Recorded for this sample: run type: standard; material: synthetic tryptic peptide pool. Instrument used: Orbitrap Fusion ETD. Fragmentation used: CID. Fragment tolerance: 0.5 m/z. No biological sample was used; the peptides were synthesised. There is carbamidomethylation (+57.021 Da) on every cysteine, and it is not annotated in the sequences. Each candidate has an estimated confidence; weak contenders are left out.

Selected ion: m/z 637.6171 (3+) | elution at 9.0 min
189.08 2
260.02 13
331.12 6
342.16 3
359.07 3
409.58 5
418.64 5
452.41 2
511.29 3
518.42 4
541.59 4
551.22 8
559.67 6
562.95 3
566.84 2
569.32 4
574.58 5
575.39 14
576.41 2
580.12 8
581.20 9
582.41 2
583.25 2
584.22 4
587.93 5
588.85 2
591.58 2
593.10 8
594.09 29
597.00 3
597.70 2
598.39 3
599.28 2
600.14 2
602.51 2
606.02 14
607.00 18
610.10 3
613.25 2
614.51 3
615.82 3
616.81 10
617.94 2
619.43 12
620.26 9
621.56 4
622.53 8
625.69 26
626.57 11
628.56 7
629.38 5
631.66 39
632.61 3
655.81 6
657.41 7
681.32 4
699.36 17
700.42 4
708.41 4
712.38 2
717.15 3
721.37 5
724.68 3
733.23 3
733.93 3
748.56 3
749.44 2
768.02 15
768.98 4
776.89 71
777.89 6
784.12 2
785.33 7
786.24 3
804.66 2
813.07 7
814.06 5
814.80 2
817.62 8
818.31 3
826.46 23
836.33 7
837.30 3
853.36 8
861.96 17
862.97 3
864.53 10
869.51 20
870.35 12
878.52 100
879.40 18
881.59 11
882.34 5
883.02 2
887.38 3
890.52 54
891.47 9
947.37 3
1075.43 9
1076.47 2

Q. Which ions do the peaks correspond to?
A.
- y3 +GEH, 342.16
- y6 +TQQ, 699.36
- y7 +H, 836.33
- y10(2+) +QGQ, 575.39
- y13(2+) +SCR, 776.89
- y14(2+) +V, 826.46
- y15(2+) +A, 861.96
- y16(2+) +G, 890.52
- y16(3+), 594.09
- b2 +MG, 189.08
- b3 +A, 260.02
- b4 +V, 359.07
- b6 +SC, 606.02
- b10, 1075.43
- b11(2+) +H, 607.00
- b16(2+), 878.52
- y5-NH3, 581.20
- y13-H2O(2+), 768.02
- y16-H2O(2+), 881.59
- b16-H2O(2+), 869.51
- y15-NH3(2+) or y15-H2O(2+), 853.36
- precursor-H2O(3+), 631.66
- y6 iso1, 700.42
- y7 iso1, 837.30
- b10 iso1, 1076.47

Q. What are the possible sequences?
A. MGAVSCRQGQHTQQGEH
Certainty: secure, 99%
Alternative assignments: n/a